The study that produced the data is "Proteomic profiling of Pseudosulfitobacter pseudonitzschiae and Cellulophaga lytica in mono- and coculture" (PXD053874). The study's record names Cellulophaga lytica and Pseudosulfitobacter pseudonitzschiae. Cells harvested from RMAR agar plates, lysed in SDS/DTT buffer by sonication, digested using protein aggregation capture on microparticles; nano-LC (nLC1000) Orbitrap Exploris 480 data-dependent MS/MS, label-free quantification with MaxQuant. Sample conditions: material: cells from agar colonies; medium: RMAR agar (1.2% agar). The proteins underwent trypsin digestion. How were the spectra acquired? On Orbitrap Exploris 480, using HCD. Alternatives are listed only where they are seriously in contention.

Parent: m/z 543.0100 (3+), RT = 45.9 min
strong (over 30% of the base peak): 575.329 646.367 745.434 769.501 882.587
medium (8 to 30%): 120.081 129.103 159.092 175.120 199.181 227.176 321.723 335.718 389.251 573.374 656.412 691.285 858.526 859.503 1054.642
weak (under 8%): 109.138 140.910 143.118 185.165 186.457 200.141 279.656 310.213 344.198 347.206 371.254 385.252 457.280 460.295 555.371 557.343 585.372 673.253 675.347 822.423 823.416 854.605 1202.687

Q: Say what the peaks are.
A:
175.120: y1
389.251: y3
575.329: y4
646.367: y5
745.434: y6
858.526: y7
1054.642: y9
227.176: b2
573.374: b5
335.718: b6++
769.501: b7
385.252: b7++
882.587: b8
279.656: y4-NH3++
656.412: y11-H2O++
555.371: b5-H2O
199.181: a2
200.141: int. AK
310.213: int. PVL
344.198: int. FPV
347.206: int. AKF
457.280: int. FPVL
460.295: int. LAKF
120.081: F immonium
159.092: W immonium

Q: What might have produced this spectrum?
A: ILAKFPVLVAWTLR (confidence 0.99)